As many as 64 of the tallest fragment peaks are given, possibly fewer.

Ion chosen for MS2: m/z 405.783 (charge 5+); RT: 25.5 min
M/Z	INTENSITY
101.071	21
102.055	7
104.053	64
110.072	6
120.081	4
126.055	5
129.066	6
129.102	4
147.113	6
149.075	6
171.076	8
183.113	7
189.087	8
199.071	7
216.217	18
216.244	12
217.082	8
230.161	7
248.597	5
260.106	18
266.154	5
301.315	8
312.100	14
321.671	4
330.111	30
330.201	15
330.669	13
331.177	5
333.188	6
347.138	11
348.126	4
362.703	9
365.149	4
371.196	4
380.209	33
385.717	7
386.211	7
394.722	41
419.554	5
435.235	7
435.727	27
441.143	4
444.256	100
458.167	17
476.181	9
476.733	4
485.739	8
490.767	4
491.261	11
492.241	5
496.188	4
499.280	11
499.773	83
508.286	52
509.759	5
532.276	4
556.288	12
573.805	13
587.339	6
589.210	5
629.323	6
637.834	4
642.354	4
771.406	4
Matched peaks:
ion	m/z
imm(E)	102.055
imm(M)	104.053
imm(H)	110.072
imm(F)	120.081
y(1)-18	129.102
y(1)	147.113
a(2)	189.087
b(2)-18	199.071
b(2)	217.082
y(5)^2	362.703
y(7)-18^2	476.733
y(7)^2	485.739
y(4)	587.339
Hits:
1) SEEAHAEDSVMDHHFRK (prob. 60%)

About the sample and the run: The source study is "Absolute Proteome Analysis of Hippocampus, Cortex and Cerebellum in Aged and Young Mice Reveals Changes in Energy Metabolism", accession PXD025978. The sample was sourced from Mus musculus. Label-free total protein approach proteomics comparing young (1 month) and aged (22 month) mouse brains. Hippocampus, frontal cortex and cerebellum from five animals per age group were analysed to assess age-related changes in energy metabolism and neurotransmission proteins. Experimental condition: strain: C57BL/10J; extract: SDS lysate, MED FASP LysC and trypsin digest. The proteins had been digested by trypsin. Measured on Q Exactive HF (HCD).